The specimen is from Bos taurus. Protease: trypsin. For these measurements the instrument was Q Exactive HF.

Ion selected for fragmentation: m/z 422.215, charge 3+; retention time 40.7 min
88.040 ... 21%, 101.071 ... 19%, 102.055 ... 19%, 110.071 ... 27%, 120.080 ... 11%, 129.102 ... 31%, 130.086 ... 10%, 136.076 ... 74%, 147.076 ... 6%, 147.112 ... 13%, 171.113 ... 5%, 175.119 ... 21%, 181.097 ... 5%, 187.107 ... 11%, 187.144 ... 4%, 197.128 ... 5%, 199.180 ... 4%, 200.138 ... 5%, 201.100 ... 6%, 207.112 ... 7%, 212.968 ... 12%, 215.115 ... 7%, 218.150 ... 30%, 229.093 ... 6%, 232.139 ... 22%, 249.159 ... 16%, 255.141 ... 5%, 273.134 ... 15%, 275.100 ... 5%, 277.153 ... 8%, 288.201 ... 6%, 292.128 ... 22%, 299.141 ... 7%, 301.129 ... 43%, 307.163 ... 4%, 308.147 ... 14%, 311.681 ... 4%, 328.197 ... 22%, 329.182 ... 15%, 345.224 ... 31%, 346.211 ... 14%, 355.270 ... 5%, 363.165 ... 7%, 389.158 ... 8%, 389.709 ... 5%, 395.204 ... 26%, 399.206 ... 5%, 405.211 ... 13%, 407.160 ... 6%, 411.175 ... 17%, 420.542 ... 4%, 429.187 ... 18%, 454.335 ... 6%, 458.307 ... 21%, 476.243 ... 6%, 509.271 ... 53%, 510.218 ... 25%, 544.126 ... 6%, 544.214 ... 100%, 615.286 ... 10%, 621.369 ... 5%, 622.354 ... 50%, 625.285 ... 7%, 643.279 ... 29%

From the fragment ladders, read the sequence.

The 3+ precursor at m/z 422.215 corresponds to a neutral mass of 1263.623 Da.

Reading from the C-terminal end, the y series starts at water plus a proton (19.018):
y1 147.112: +128.094 = K
y2 218.150: +71.038 = A
y3 346.211: +128.061 = Q
y4 509.271: +163.060 = Y
y5 622.354: +113.083 = L/I
The gap from the last y ion to the whole peptide (MH+) is 642.28, which corresponds to a gap, not read here

The b-ion series, read from the N-terminus, with a start of 1.007 (one proton):
b2 301.129: +300.122 = a gap that could be H + Y, or N + W
b3 429.187: +128.058 = Q
b4 544.214: +115.027 = D
b5 643.279: +99.065 = V

The steps fix {300.122}QDVLYQAK, where a mass stands for residues that they leave open. Leu and Ile weigh the same, so both are written L.

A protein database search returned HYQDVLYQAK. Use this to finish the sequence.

300.122: HY, 300.122 by calculation
Whole peptide: calculated 1263.625 Da, measured 1263.623.

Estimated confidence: secure
Labelled peaks: imm(D) = 88.040; imm(Q) = 101.071; imm(H) = 110.071; y1-H2O = 129.102; y1-NH3 = 130.086; imm(Y) = 136.076; y1 = 147.112; y2-H2O = 200.138; y2 = 218.150; int. LY-CO = 249.159; y4²⁺ = 255.141; a2 = 273.134; int. LY = 277.153; int. YQ = 292.128; b2 = 301.129; y5²⁺ = 311.681; y3-NH3 = 329.182; y3 = 346.211; int. YQA = 363.165; int. LYQ = 405.211; b3-H2O = 411.175; b3 = 429.187; y4 = 509.271; b4 = 544.214; a5 = 615.286; y5 = 622.354; b5 = 643.279
Probably mixed in: QKADEAYLIGR, 3+, precursor 421.89. Ions: y1 = 175.119; y2 = 232.139; b3 = 328.197; y3 = 345.224; y4 = 458.307; y5 = 621.369